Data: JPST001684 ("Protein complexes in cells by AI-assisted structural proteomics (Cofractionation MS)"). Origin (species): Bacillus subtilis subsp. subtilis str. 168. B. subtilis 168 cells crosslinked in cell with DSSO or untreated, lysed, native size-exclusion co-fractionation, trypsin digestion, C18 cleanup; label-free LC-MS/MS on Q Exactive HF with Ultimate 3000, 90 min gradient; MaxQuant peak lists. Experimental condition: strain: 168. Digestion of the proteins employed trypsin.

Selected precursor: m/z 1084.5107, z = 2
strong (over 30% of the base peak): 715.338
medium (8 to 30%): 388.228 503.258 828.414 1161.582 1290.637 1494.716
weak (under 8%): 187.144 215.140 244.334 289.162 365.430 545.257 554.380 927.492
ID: TLSNEEGFESFVIPDDVGGR
Confidence in the match: firm
Matched intensity: 96%; Bond coverage: 11 of 19; Source protein: Glucose-6-phosphate isomerase (pgi, P80860); Location: 188-207; Protein's organism: Bacillus subtilis; Residues the ladder does not order: T1-L2, S3-E5, G7-F8, S10-F11, P14-D15, G18-R20
Peak labels: 187.14 is a2 | 215.14 is b2 | 289.16 is y3 | 388.23 is y4 | 503.26 is y5 | 545.26 is b5 | 715.34 is y7 | 828.41 is y8 | 927.49 is y9 | 1161.58 is y11 | 1290.64 is y12 | 1494.72 is y14